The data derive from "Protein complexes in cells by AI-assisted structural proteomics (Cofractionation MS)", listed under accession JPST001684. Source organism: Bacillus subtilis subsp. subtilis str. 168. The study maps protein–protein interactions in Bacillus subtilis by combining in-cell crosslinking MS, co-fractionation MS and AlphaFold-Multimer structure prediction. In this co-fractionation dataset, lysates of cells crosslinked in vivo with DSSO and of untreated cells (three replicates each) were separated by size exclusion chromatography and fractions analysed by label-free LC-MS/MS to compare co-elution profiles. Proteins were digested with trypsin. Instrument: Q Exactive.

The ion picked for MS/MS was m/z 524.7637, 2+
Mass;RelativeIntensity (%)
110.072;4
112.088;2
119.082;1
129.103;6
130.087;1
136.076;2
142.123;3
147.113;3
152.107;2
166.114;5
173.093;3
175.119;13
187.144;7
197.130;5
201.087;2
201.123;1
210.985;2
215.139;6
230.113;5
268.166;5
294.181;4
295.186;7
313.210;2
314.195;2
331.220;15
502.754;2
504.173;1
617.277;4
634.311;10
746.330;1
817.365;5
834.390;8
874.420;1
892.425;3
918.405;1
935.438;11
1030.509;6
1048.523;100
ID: LTAEGMDRR
Estimated confidence: 99%
Next best: none found
Modifications: none; Matched intensity: 75%; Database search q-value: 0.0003; Protein: Probable oxidoreductase YoaE (yoaE, C0SP82); Protein positions: 123-131
Explained peaks:
| m/z | ion |
|---|---|
| 112.09 | imm. R-NH3 |
| 175.12 | y1 |
| 187.14 | a2 |
| 197.13 | b2-H2O |
| 215.14 | b2 |
| 268.17 | b3-H2O |
| 313.21 | y2-H2O |
| 314.20 | y2-NH3 |
| 331.22 | y2 |
| 617.28 | y5-NH3 |
| 634.31 | y5 |
| 746.33 | y6-NH3 |
| 817.37 | y7-NH3 |
| 834.39 | y7 |
| 918.41 | y8-NH3 |
| 935.44 | y8 |
| 1048.52 | precursor |